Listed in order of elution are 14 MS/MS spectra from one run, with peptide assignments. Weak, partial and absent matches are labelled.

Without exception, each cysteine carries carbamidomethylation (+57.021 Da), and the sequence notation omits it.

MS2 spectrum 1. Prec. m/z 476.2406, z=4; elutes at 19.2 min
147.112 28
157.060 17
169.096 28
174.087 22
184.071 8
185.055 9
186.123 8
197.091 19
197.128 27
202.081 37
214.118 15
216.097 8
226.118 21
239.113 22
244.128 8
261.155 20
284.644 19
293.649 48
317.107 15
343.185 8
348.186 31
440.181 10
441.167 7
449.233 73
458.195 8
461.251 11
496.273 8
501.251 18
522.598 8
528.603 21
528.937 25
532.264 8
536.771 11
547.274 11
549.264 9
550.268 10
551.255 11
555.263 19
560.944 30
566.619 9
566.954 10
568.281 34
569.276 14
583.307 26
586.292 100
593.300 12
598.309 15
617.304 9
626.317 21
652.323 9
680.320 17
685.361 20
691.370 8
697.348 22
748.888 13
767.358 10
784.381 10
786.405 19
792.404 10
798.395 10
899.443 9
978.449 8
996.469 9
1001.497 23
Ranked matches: no peptide assigned

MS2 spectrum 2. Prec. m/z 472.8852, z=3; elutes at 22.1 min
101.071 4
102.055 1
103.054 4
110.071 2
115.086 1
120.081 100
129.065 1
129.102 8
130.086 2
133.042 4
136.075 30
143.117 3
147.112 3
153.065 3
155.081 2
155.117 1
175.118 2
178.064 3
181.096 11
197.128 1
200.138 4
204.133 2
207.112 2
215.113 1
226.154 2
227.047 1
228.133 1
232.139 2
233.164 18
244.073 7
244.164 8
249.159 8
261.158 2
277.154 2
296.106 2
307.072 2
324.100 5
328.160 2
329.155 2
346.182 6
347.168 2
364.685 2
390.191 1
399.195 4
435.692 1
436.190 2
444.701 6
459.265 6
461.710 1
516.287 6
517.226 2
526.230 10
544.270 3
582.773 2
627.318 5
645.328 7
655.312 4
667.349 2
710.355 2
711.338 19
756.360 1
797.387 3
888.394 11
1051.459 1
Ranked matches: no reliable match

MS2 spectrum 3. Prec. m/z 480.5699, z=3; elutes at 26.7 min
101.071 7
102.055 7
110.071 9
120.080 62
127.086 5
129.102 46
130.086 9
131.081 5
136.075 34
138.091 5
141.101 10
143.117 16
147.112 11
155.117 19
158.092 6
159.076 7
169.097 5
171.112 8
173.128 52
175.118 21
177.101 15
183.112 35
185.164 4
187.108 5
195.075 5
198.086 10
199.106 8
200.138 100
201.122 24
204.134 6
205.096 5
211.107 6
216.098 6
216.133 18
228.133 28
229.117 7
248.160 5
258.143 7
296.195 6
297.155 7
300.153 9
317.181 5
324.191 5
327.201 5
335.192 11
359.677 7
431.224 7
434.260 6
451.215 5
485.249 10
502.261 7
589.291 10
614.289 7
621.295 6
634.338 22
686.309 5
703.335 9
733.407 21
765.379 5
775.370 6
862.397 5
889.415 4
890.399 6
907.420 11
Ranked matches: no peptide assigned

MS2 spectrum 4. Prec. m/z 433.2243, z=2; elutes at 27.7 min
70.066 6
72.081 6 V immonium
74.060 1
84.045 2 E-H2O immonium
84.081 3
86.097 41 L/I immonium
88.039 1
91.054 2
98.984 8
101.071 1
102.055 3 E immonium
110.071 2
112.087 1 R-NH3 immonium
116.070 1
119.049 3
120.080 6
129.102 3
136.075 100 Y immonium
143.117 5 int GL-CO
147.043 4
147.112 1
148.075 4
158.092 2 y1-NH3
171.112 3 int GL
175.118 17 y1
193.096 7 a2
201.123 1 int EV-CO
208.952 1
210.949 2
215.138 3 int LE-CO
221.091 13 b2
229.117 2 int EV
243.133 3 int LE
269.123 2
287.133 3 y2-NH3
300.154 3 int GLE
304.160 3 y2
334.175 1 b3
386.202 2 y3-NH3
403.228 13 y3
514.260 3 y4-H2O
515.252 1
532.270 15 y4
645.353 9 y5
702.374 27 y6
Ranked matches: {"YGLEVER": "secure, 98%"}
Chemical formula: C38H60N10O13 | Matched intensity: 84% | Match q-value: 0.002

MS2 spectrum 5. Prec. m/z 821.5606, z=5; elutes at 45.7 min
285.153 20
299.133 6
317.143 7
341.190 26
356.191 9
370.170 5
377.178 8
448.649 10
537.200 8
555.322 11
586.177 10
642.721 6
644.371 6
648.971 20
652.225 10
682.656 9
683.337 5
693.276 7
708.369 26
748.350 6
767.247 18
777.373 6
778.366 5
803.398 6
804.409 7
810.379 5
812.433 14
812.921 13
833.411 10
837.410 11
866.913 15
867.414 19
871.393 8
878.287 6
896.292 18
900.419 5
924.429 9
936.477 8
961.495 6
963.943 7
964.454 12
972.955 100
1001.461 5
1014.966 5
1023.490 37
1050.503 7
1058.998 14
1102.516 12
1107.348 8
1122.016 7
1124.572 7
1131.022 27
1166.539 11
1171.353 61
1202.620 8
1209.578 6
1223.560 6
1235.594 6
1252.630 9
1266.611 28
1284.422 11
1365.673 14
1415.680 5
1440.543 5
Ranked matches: unidentified

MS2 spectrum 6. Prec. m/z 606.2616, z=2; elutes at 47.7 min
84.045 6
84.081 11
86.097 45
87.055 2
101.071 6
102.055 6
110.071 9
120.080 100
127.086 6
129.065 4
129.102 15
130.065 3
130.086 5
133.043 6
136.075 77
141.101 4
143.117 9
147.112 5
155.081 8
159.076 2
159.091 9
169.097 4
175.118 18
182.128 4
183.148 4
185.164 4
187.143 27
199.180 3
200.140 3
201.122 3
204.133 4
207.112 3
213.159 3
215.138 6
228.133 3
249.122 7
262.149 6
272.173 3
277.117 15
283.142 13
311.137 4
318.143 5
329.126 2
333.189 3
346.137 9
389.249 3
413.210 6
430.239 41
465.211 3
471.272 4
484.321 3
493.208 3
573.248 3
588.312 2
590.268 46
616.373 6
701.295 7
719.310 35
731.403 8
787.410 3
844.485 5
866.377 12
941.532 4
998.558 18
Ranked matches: unassigned

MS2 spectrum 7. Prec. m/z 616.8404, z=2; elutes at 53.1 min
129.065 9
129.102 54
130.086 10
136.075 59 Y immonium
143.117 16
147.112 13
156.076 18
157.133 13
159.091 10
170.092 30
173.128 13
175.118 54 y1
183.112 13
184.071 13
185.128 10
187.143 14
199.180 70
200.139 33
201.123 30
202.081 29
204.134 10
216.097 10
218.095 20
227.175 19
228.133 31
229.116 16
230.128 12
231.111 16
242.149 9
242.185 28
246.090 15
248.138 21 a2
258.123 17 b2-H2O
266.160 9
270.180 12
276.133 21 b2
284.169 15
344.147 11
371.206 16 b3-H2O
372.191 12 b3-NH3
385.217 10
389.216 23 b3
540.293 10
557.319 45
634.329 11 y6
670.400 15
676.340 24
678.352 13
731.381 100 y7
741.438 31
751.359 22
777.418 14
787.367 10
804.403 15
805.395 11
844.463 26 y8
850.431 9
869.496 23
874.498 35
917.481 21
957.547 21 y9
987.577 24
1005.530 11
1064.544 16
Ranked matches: {"QFILPYGPAAR": "favoured, 75%"}

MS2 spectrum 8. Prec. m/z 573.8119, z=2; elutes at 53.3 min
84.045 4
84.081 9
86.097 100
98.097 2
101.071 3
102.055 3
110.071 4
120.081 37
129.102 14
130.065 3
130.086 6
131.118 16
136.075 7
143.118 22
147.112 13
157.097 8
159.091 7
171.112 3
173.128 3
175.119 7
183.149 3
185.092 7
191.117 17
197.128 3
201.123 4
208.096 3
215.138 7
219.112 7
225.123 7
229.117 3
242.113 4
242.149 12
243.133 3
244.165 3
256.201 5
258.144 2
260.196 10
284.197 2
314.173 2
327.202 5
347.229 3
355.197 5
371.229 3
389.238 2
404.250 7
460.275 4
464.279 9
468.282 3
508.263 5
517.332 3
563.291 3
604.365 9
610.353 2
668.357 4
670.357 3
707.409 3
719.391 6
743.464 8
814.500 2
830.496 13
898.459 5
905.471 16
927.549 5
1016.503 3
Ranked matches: no confident match

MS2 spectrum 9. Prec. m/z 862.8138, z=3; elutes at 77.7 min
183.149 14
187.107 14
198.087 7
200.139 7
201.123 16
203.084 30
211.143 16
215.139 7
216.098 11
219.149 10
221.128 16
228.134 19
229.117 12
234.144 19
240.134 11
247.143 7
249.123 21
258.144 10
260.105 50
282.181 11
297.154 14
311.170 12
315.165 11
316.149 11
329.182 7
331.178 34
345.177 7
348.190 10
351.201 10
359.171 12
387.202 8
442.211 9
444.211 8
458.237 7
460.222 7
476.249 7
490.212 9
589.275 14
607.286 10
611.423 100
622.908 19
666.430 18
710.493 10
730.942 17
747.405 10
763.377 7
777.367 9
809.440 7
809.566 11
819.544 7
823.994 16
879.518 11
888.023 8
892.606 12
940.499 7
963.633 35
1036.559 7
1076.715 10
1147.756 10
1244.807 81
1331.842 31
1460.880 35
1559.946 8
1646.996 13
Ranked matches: not identified

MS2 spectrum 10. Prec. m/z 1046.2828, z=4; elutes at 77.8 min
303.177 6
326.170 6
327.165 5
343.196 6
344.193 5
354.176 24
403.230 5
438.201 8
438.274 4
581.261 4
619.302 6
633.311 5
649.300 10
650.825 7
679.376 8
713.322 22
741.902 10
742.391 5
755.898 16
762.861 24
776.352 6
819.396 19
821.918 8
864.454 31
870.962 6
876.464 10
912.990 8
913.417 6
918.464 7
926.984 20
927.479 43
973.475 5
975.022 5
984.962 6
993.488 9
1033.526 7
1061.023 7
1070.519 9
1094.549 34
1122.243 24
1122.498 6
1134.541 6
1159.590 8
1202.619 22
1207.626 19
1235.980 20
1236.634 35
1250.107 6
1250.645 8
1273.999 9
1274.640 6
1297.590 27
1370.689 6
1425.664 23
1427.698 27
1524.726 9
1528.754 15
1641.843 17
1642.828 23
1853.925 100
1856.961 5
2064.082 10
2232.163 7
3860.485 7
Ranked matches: none found

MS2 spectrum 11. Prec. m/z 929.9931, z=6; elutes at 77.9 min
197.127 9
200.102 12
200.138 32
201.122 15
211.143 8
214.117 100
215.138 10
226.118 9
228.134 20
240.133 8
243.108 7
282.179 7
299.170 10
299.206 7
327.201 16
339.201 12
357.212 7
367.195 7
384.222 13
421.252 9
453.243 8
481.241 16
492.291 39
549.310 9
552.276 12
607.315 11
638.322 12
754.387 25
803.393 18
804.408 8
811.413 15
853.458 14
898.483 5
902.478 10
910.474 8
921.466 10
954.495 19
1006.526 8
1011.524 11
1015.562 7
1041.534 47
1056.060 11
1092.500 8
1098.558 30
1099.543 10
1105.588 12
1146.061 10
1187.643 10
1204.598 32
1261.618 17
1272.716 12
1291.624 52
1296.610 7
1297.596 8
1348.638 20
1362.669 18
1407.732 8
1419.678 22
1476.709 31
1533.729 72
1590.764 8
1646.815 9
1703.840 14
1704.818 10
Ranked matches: no reliable match

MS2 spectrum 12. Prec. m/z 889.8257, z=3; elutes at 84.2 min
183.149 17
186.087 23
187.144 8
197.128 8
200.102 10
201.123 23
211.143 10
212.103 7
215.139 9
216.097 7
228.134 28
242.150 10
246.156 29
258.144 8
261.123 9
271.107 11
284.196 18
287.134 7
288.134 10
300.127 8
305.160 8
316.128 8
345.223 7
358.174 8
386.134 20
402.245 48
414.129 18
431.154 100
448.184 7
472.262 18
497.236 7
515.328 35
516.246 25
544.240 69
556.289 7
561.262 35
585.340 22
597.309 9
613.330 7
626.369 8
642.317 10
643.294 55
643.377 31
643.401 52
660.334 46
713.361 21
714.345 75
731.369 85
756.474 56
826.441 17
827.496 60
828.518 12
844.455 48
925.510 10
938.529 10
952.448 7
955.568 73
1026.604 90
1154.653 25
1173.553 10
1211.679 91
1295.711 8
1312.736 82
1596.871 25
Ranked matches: no reliable match

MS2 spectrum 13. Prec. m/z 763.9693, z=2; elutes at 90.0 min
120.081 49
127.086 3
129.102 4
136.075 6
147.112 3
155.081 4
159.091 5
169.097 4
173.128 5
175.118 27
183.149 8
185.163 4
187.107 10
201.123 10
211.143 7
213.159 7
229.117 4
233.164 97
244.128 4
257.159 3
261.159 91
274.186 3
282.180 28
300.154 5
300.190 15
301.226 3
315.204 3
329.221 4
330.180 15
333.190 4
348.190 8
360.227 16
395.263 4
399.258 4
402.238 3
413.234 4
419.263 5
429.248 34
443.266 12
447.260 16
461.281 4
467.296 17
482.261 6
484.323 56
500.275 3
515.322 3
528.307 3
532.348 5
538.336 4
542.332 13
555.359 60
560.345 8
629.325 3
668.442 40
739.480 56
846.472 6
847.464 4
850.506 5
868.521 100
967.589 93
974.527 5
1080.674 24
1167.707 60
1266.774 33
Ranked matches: none found

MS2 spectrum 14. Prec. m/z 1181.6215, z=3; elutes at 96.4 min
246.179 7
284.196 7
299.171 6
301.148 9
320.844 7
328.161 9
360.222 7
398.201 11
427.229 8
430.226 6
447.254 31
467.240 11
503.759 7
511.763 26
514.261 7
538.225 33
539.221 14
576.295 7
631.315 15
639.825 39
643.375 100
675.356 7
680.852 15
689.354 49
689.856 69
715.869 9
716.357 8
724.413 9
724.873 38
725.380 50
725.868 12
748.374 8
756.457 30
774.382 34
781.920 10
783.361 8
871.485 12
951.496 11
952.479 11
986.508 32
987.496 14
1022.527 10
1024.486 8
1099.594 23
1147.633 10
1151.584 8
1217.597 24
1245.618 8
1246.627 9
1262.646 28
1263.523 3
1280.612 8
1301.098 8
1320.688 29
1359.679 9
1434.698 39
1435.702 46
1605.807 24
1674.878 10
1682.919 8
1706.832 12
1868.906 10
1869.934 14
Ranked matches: unknown

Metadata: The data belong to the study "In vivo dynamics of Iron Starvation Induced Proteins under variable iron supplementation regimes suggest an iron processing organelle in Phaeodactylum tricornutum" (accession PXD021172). This one is from Phaeodactylum tricornutum. Sample conditions: material: cells. Protease used: trypsin. The data come from Q Exactive Plus.